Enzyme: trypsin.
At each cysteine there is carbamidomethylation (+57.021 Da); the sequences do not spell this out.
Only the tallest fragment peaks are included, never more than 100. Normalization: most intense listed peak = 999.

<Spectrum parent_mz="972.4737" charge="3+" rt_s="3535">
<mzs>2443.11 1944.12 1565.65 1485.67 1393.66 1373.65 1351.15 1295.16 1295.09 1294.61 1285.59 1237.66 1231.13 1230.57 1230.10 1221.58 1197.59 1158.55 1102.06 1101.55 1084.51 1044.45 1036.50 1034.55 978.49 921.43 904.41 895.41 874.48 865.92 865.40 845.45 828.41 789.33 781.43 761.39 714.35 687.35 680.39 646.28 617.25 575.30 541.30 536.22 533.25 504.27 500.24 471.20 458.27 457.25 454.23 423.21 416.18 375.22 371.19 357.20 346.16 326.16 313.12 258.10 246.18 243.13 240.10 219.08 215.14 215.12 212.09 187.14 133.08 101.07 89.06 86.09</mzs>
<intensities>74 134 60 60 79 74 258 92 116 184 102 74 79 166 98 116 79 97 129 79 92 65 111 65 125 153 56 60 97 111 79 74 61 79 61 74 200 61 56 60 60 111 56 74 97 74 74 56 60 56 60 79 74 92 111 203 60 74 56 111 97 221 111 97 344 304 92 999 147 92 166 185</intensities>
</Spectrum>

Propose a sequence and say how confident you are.
TIIEQEMDLLFRNDLYSMQAEEVK (prob. 99%)

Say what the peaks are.
b2+ 215.14 | y22++ 1351.15 | imm. L/I 86.09 | y21++ 1294.61 | y8+ 921.43 | y18++ isotope 1102.06 | y16++ 978.49 | y20-NH3++ 1221.58 | y5+ 575.30 | y21-H2O++ 1285.59 | y20++ 1230.10 | y2+ 246.18 | y3+ 375.22 | y9+ 1084.51 | y10+ 1197.59 | y18++ 1101.55 | y4+ 504.27 | y8-NH3+ 904.41

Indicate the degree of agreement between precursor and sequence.
Using the theoretical m/z of 972.4770, one obtains an error of -3.4 ppm.